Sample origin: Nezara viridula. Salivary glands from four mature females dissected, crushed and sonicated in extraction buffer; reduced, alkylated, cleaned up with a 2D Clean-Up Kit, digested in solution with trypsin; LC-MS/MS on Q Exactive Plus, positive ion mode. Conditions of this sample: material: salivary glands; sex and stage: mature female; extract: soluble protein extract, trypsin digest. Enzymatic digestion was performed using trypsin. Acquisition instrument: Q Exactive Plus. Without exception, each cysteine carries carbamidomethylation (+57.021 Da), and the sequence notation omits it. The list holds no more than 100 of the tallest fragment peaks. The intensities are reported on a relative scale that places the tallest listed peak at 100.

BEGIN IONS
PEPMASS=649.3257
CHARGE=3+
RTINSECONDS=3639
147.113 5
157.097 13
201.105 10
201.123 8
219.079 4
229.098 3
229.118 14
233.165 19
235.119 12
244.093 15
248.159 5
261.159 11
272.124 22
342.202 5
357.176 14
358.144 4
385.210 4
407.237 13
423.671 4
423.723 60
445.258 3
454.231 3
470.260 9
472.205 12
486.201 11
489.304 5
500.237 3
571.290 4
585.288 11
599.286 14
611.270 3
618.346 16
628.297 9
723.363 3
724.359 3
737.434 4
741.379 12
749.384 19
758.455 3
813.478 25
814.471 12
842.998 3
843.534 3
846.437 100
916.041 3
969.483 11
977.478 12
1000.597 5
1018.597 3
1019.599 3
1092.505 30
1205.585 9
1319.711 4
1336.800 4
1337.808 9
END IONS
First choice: GVDLDQLLDMPMEQLTK (prob. 0.99)
Modified residues: none
Mass error: +0.8 ppm
Share of listed intensity explained: 74%
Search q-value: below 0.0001
Source protein: 40S ribosomal protein S15 (NEZAVI_LOCUS9465, A0A9P0MPN6)
Stretches of unproven order: G1-V2, Q14-L15
Explained peaks: 147.11 (y1), 248.16 (y2), 489.30 (y4), 618.35 (y5), 749.38 (y6), 846.44 (y7), 423.72 (y7 2+), 977.48 (y8), 1092.51 (y9), 1205.59 (y10), 157.10 (b2), 272.12 (b3), 385.21 (b4), 500.24 (b5), 628.30 (b6), 741.38 (b7), 969.48 (b9), 611.27 (b6-NH3), 723.36 (b7-H2O), 724.36 (b7-NH3), 201.11 (internal MP-CO), 201.12 (internal DL-CO), 229.10 (internal MP), 229.12 (internal DL), 244.09 (internal DQ), 342.20 (internal LLD), 357.18 (internal LDQ), 358.14 (internal PME), 470.26 (internal LDQL), 472.21 (internal DLDQ), 486.20 (internal PMEQ), 599.29 (internal PMEQL)